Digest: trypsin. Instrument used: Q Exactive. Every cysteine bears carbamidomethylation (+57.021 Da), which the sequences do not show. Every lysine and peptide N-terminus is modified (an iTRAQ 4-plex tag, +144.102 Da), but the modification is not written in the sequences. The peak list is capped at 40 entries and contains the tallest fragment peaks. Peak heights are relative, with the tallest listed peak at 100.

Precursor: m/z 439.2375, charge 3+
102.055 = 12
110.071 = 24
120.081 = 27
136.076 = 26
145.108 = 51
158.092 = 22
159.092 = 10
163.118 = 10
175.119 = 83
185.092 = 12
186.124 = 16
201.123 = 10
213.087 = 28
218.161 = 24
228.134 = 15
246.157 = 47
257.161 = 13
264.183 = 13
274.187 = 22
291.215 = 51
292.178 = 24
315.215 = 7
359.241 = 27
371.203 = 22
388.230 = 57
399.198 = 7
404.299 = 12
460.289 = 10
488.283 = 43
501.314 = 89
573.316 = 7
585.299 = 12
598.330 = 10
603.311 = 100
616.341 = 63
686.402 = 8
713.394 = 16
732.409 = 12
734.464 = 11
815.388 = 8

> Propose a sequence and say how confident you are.
TLEDPDLNVR
Confidence: 0.99

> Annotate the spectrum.
b4 603.311; y4 501.314; y1 175.119; y5 616.341; y3 388.230; intact tag 145.108; b1 246.157; b3 488.283; int. DP 213.087; b2 359.241; a1 218.161; y3-17 371.203; y2 274.187; y1-17 158.092; y6 713.394; int. LN 228.134; y2-17 257.161; Imm-E 102.055; b4-18 585.299; int. DP-28 185.092; y5-18 598.330; a3 460.289; b6 815.388